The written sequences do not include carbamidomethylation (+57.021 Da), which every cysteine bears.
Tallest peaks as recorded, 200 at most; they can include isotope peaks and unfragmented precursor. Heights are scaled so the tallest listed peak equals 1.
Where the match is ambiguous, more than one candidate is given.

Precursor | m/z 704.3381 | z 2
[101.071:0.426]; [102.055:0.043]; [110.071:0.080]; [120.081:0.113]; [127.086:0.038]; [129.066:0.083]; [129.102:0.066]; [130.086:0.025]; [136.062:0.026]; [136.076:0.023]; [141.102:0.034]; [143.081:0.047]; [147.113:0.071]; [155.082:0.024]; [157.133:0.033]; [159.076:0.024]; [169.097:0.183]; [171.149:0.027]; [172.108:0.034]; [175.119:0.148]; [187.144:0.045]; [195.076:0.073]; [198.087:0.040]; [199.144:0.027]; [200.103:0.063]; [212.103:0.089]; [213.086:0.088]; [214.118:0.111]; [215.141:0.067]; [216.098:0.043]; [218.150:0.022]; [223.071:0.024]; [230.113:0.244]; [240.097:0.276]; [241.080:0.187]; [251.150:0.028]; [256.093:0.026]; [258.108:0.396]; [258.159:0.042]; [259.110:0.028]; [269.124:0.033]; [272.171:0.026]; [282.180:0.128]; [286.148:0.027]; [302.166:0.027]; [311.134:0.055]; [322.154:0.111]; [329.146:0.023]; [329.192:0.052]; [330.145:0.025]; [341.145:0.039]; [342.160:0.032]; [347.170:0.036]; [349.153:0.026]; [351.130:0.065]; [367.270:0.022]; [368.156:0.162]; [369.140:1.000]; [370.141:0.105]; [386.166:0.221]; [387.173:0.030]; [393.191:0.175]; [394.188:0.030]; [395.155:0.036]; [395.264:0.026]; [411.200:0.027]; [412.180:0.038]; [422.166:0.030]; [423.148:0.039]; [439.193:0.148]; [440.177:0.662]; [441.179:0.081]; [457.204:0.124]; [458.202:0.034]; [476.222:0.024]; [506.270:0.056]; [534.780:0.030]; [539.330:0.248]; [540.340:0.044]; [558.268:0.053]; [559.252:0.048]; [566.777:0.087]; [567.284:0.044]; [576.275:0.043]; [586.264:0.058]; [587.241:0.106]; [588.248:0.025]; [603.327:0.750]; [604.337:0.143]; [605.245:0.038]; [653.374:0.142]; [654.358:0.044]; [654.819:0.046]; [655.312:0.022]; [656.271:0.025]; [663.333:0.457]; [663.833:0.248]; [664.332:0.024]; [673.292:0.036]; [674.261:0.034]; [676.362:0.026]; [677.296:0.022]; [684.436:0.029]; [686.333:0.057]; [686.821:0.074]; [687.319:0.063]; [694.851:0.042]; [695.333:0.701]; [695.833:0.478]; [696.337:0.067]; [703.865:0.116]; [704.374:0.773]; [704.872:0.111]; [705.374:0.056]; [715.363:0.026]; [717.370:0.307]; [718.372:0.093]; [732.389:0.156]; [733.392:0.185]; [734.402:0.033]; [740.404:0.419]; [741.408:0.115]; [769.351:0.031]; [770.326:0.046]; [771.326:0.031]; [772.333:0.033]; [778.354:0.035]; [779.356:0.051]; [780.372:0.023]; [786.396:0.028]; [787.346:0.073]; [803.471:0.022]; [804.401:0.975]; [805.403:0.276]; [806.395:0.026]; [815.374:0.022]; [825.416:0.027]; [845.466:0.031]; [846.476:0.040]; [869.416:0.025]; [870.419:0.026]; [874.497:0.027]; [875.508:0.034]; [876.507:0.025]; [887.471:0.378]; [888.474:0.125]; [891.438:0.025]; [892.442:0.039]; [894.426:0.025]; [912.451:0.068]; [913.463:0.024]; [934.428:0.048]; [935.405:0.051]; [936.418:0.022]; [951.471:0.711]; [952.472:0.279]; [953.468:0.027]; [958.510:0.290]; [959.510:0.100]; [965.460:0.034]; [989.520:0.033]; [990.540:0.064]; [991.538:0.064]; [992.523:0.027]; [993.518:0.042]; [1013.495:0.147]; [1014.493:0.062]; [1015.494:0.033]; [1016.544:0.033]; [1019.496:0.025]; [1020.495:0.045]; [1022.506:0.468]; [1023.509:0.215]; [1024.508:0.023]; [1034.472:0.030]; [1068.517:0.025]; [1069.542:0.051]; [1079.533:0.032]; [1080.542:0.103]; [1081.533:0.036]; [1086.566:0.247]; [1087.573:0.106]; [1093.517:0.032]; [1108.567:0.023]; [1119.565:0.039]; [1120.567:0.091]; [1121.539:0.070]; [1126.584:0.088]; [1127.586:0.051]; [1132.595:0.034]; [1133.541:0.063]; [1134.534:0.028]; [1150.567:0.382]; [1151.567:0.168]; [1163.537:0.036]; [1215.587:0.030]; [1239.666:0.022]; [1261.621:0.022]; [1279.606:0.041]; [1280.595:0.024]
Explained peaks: 175.119 (y1 +R) | 322.154 (y2 +M[+15.9949]) | 393.191 (y3 +A) | 506.270 (y4 +L) | 603.327 (y5 +P) | 717.370 (y6 +N) | 804.401 (y7 +S) | 951.471 (y8 +F) | 1022.506 (y9 +A) | 1150.567 (y10 +Q) | 1279.606 (y11 +E) | 258.108 (b2 +QE) | 386.166 (b3 +Q) | 457.204 (b4 +A) | 329.192 (y3-CH4SO) | 539.330 (y5-CH4SO) | 653.374 (y6-CH4SO) | 740.404 (y7-CH4SO) | 786.396 (y7-H2O) | 394.188 (y7-NH3^2) | 887.471 (y8-CH4SO) | 958.510 (y9-CH4SO) | 1086.566 (y10-CH4SO) | 1133.541 (y10-NH3) | 566.777 (y10-H2O^2) | 240.097 (b2-H2O) | 241.080 (b2-NH3) | 368.156 (b3-H2O) | 369.140 (b3-NH3) | 439.193 (b4-H2O) | 440.177 (b4-NH3) | 586.264 (b5-H2O) | 587.241 (b5-NH3) | 673.292 (b6-H2O) | 1068.517 (b10-H2O) | 101.071 (a1) | 230.113 (a2) | 695.333 (precursor-H2O^2) | 172.108 (int. QA-CO) | 200.103 (int. QA) | 212.103 (int. NP) | 282.180 (int. PLA) | 311.134 (int. EQA-H2O) | 329.146 (int. EQA) | 347.170 (int. QAF) | 349.153 (int. FSN) | 102.055 (immonium E) | 120.081 (immonium F) | 259.110 (b2+i) | 370.141 (b3-NH3+i) | 387.173 (b3+i) | 441.179 (b4-NH3+i) | 567.284 (y10-H2O^2+i) | 588.248 (b5-NH3+i) | 695.833 (precursor-H2O^2+i) | 696.337 (precursor-H2O^2+2i) | 718.372 (y6+i) | 741.408 (y7-CH4SO+i) | 805.403 (y7+i) | 888.474 (y8-CH4SO+i) | 952.472 (y8+i) | 953.468 (y8+2i) | 959.510 (y9-CH4SO+i) | 1023.509 (y9+i) | 1024.508 (y9+2i) | 1087.573 (y10-CH4SO+i) | 1151.567 (y10+i)
First choice: QEQAFSNPLAM[+15.9949]R (confidence 99%)
Bond coverage: 11 of 11
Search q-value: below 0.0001
Precursor neutral mass: 1406.662 Da
Order not fixed by the main ion series: none

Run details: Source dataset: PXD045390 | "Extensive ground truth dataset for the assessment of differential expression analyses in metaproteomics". Digestion protease: trypsin. Tandem mass spectra were obtained on Orbitrap Exploris 480 by means of HCD fragmentation.